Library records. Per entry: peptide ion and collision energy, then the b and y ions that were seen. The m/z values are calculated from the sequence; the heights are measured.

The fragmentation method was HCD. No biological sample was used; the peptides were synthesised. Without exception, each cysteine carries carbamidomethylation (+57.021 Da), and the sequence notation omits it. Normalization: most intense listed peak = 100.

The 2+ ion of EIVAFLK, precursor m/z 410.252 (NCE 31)
478.302:100 (y4)
577.371:77 (y5)
260.197:45 (y2)
407.265:43 (y3)
147.113:32 (y1)
243.134:8 (b2)
289.189:7 (y5^2)
690.455:2 (y6)
413.239:1 (b4)
345.731:1 (y6^2)
342.202:1 (b3)
239.655:1 (y4^2)

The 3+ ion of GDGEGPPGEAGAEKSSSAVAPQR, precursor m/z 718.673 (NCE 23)
898.450:100 (y19^2)
869.940:83 (y18^2)
580.307:41 (y11^2)
821.413:35 (y17^2)
359.120:20 (b4)
679.855:17 (y14^2)
416.141:15 (b5)
772.887:15 (y16^2)
570.336:13 (y5)
644.336:13 (y13^2)
471.267:11 (y4)
902.469:10 (y9)
400.230:10 (y3)
815.437:9 (y8)
962.972:9 (y20^2)
515.786:8 (y10^2)
991.482:7 (y21^2)
877.895:6 (b20^2)
230.077:6 (b3)
757.324:5 (b17^2)
173.056:5 (b2)
175.119:5 (y1)
513.194:4 (b6)

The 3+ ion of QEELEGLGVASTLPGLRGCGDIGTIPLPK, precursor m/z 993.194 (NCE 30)
1090.099:100 (y22^2)
244.166:91 (y2)
454.302:76 (y4)
1175.152:56 (y24^2)
1012.054:54 (y20^2)
825.953:49 (y16^2)
387.151:32 (b3)
1239.673:32 (y25^2)
976.535:32 (y19^2)
1061.588:30 (y21^2)
258.108:26 (b2)
1146.641:17 (y23^2)
1296.215:16 (y26^2)
1360.736:14 (y27^2)
500.235:11 (b4)
838.540:11 (y8)
933.019:9 (y18^2)
147.113:9 (y1)
629.278:8 (b5)
882.495:8 (y17^2)
1227.640:7 (y12)
856.405:7 (b8)
799.383:7 (b7)
357.250:4 (y3)

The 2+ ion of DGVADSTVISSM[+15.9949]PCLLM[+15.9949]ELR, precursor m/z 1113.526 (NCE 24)
1047.533:100 (y8)
1368.632:88 (y11)
1481.716:68 (y12)
1281.600:32 (y10)
745.336:29 (b8)
858.420:28 (b9)
1194.568:19 (y9)
1580.784:13 (y13)
564.281:13 (y4)
646.268:11 (b7)
677.365:10 (y5)
272.124:10 (b3)
945.452:9 (b10)
458.188:9 (b5)
1179.520:8 (b12)
175.119:8 (y1)
545.220:7 (b6)
1681.832:7 (y14)
417.246:6 (y3)
841.420:5 (y14^2)
288.203:5 (y2)
790.449:5 (y6)
1032.484:4 (b11)
977.968:3 (y17^2)
343.161:3 (b4)
741.362:3 (y12^2)
950.480:3 (y7)
1883.891:3 (y16)
942.449:2 (y16^2)
684.820:1 (y11^2)
1549.687:1 (b15)
1056.013:1 (y19^2)

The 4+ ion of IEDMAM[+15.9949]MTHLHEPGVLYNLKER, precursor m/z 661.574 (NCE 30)
801.054:100 (y20^3)
594.840:84 (y10^2)
243.134:57 (b2)
822.447:36 (y6)
719.031:35 (y18^3)
358.161:34 (b3)
1188.674:33 (y10)
844.068:33 (y21^3)
659.383:27 (y5)
762.711:20 (y19^3)
935.531:20 (y7)
695.352:19 (y17^3)
468.269:13 (y7^2)
903.487:13 (y15^2)
969.007:12 (y16^2)
175.119:11 (y1)
852.963:10 (y14^2)
727.891:9 (y12^2)
1042.524:9 (y17^2)
411.727:8 (y6^2)
304.162:7 (y2)
780.711:6 (b20^3)
432.257:6 (y3)

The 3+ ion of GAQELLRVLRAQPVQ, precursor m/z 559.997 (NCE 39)
668.396:100 (b12^2)
147.076:61 (y1)
604.367:33 (b11^2)
129.066:27 (b2)
590.370:20 (y10^2)
711.433:19 (y12^2)
716.923:19 (b13^2)
568.849:16 (b10^2)
775.462:16 (y13^2)
766.457:12 (b14^2)
646.912:12 (y11^2)
257.124:6 (b3)
343.198:6 (y3)
386.167:5 (b4)
768.436:2 (b7)
980.589:2 (b9)
499.251:2 (b5)
246.145:2 (y2)
533.828:2 (y9^2)
867.505:2 (b8)
471.256:2 (y4)
811.478:1 (y7)
910.547:1 (y8)
698.394:1 (y6)
384.722:1 (b7^2)
612.335:1 (b6)
1432.838:1 (b13)
490.798:1 (b9^2)
434.256:1 (b8^2)
1207.727:1 (b11)

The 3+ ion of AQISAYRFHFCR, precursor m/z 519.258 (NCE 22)
678.835:100 (y10^2)
622.293:58 (y9^2)
200.103:32 (b2)
578.777:7 (y8^2)
313.187:5 (b3)
543.259:4 (y7^2)
537.778:1 (b9^2)
482.218:1 (y3)
742.864:1 (y11^2)
461.727:1 (y6^2)
400.219:1 (b4)

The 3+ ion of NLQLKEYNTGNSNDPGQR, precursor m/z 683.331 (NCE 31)
457.252:100 (y4)
356.193:13 (b3)
773.354:13 (y7)
944.418:11 (y9)
228.134:11 (b2)
887.397:10 (y8)
686.322:9 (y6)
572.279:7 (y5)
889.478:5 (b7)
175.119:5 (y1)
726.414:4 (b6)
910.930:4 (y16^2)
790.358:4 (y14^2)
469.277:4 (b4)
229.130:4 (y4^2)
360.199:4 (y3)
846.900:3 (y15^2)
1003.521:3 (b8)
1045.466:2 (y10)
1159.509:2 (y11)
1451.615:1 (y13)
303.178:1 (y2)
1322.572:1 (y12)
1104.568:1 (b9)
1161.590:1 (b10)
523.237:1 (y10^2)
552.788:1 (b9^2)
444.202:1 (y8^2)

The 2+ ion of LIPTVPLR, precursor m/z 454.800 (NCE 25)
341.716:100 (y6^2)
682.425:31 (y6)
227.175:7 (b2)
385.256:4 (y3)
484.324:3 (y4)
585.372:3 (y5)
398.258:1 (y7^2)
175.119:1 (y1)
242.666:1 (y4^2)